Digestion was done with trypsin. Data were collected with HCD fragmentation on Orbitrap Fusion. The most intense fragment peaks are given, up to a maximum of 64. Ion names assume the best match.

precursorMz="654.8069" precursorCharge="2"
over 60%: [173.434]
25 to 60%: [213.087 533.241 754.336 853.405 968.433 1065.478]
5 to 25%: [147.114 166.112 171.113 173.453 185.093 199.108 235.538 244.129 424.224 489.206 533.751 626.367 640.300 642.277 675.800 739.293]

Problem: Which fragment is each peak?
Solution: 147.114 (y1 +K) | 424.224 (y3 +NY) | 640.300 (y5 +SE) | 754.336 (y6 +N) | 853.405 (y7 +V) | 968.433 (y8 +D) | 1065.478 (y9 +P) | 533.241 (y9++) | 244.129 (b3 +AAT) | 171.113 (internal-TP-CO) | 185.093 (internal-PD-CO) | 199.108 (internal-TP) | 213.087 (internal-PD) | 642.277 (internal-PDVNSE)

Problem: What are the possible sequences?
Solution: AATPDVNSENYK
Chance of being right: 99%
Other contenders: none

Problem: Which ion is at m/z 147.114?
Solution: m/z 147.114 represents y1, namely the last residue (K), charge 1+.

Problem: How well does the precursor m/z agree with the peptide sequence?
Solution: With a calculated m/z of 654.8070, the error comes to -0.1 ppm.